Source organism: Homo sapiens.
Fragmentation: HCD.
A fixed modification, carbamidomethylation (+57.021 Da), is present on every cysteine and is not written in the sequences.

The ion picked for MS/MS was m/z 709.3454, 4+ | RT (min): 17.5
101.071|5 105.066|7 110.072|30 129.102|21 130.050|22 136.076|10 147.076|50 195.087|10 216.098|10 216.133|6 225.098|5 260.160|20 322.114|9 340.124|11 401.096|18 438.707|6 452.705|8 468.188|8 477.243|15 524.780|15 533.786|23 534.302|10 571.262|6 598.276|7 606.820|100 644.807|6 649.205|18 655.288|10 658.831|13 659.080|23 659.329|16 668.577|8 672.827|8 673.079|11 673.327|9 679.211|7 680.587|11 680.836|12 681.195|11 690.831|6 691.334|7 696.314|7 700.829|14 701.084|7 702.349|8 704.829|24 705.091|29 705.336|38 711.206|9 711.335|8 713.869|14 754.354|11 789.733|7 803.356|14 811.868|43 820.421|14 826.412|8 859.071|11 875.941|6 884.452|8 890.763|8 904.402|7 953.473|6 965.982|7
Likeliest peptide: N(deam)SHQNKGHYQNVVDVREEHSSKLQ
Match confidence: 85%
Modifications: deamidation on N1; Theoretical neutral mass: 2833.3492 Da; Bonds covered: 13 of 23; From protein: Semenogelin-2 (SEMG2, Q02383); Species: Homo sapiens; Order not fixed by the main ion series: N5-H8, V15-K22
Assignments:
101.071|5(imm Q) 105.066|7(unassigned) 110.072|30(imm H) 129.102|21(unassigned) 130.050|22(y1-NH3) 136.076|10(imm Y) 147.076|50(y1) 195.087|10(int(GH)) 216.098|10(unassigned) 216.133|6(int(SK)) 225.098|5(int(SH)) 260.160|20(y2) 322.114|9(b3-H2O) 340.124|11(b3) 401.096|18(unassigned) 438.707|6(unassigned) 452.705|8(b8 2+) 468.188|8(b4) 477.243|15(unassigned) 524.780|15(unassigned) 533.786|23(unassigned) 534.302|10(unassigned) 571.262|6(unassigned) 598.276|7(unassigned) 606.820|100(y10 2+) 644.807|6(unassigned) 649.205|18(unassigned) 655.288|10(b11 2+) 658.831|13(y22 4+) 659.080|23(y22 4+ 13C) 659.329|16(y22 4+ 13C2) 668.577|8(unassigned) 672.827|8(unassigned) 673.079|11(unassigned) 673.327|9(unassigned) 679.211|7(unassigned) 680.587|11(y23 4+) 680.836|12(y23 4+ 13C) 681.195|11(unassigned) 690.831|6(unassigned) 691.334|7(unassigned) 696.314|7(b12-NH3 2+) 700.829|14(unassigned) 701.084|7(unassigned) 702.349|8(unassigned) 704.829|24(unassigned) 705.091|29(prec-NH3 4+) 705.336|38(prec-NH3 4+ 13C) 711.206|9(unassigned) 711.335|8(unassigned) 713.869|14(y12 2+) 754.354|11(b13 2+) 789.733|7(y20 3+) 803.356|14(b14-NH3 2+) 811.868|43(b14 2+) 820.421|14(y14 2+) 826.412|8(unassigned) 859.071|11(b22 3+) 875.941|6(y15-NH3 2+) 884.452|8(y15 2+) 890.763|8(unassigned) 904.402|7(b8) 953.473|6(unassigned) 965.982|7(y16 2+)